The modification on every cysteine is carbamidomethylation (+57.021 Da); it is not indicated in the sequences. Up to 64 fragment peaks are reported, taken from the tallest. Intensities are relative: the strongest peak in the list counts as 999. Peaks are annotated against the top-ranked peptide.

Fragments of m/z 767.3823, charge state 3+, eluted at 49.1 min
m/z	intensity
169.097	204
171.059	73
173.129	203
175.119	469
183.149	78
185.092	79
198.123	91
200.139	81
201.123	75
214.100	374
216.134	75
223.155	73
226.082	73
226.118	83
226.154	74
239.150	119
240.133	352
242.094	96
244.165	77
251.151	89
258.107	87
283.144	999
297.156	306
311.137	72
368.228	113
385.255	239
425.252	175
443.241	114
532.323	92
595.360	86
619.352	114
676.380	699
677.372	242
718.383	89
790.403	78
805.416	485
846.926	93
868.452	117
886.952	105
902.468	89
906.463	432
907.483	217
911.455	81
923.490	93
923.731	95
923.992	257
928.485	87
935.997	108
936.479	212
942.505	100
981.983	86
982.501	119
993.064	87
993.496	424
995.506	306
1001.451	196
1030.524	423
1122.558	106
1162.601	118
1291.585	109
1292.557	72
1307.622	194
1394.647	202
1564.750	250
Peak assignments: 175.12 y1, 385.26 y3, 532.32 y4, 619.35 y5, 676.38 y6, 805.42 y7, 906.46 y8, 993.50 y9, 1307.62 y12, 1394.65 y13, 1564.75 y15, 846.93 y16²⁺, 311.14 b2, 368.23 y3-NH3, 283.14 a2, 169.10 internal PA, 173.13 internal IS-CO, 201.12 internal IS, 258.11 internal EQ, 297.16 internal PAQ, 425.25 internal PAQK
Possible peptides:
1) YFPAQKGISGEQSTEGSFPLR isolated at M+1 (favoured)
2) YFPAQ[Deamidated]KGISGEQSTEGSFPLR (outside chance)
The extra dalton could be deamidation or an isotope peak.
Protein's organism: Homo sapiens; Measured neutral mass: 2299.125 Da (M+1 peak)

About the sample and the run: The specimen is from Homo sapiens. Sample conditions: clinical group: rheumatoid arthritis; material: CD14+ monocytes; method: LC-MS/MS Q Exactive. Digested with trypsin. Acquired with HCD fragmentation.